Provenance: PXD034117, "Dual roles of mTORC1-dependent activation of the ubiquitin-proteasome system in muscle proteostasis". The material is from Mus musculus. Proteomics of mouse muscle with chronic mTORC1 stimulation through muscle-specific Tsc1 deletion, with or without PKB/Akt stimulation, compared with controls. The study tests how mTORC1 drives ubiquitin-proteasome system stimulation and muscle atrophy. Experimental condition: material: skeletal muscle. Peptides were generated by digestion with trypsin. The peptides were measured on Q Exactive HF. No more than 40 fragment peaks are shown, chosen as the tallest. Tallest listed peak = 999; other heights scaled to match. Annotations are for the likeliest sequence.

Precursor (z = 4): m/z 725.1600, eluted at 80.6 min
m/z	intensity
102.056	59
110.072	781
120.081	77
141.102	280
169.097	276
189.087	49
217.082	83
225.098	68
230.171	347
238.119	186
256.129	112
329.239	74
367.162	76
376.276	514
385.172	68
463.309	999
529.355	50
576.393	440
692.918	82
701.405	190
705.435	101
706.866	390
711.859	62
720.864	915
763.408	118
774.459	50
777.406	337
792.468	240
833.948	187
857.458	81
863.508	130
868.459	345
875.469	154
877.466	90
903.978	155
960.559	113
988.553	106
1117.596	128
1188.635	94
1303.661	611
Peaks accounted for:
376.276: y1 +K[TMT6plex]
463.309: y2 +S
576.393: y3 +L
705.435: y4 +E
792.468: y5 +S
863.508: y6 +A
960.559: y7 +P
329.239: b1 +[TMT6plex]-V
529.355: b3 +SL
701.405: b5 +GD
875.469: b7 +SS
988.553: b8 +L
1117.596: b9 +E
1188.635: b10 +A
1303.661: b11 +D
720.864: b12 2+ +H
777.406: b13 2+ +I
833.948: b14 2+ +I
877.466: b15 2+ +S
774.459: y5-H2O
857.458: b7-H2O
711.859: b12-H2O 2+
868.459: b15-H2O 2+
903.978: b16-H2O 2+
141.102: int(PA-CO)
169.097: int(PA)
189.087: int(SE-CO)
217.082: int(SE)
238.119: int(PAS-H2O)
256.129: int(PAS)
385.172: int(PASE)
102.056: immonium E
110.072: immonium H
230.171: intact tag
ID: [TMT6plex]-VSLGDSSLEADHIISAIPASELSK[TMT6plex]
Assignment confidence: 90%
Close rivals: -
Modified residues: a TMT 6/10/11-plex tag on the N-terminus and a TMT 6/10/11-plex tag on K24; Calculated mass: 2896.5799 Da; Intensity explained: 91%; Cleavages seen: 19 of 23; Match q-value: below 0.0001; Protein: Protoporphyrinogen oxidase (Ppox, P51175); Measured neutral mass: 2896.611 Da; Residues whose order the peaks leave open: S2-L3, G4-D5, A16-I17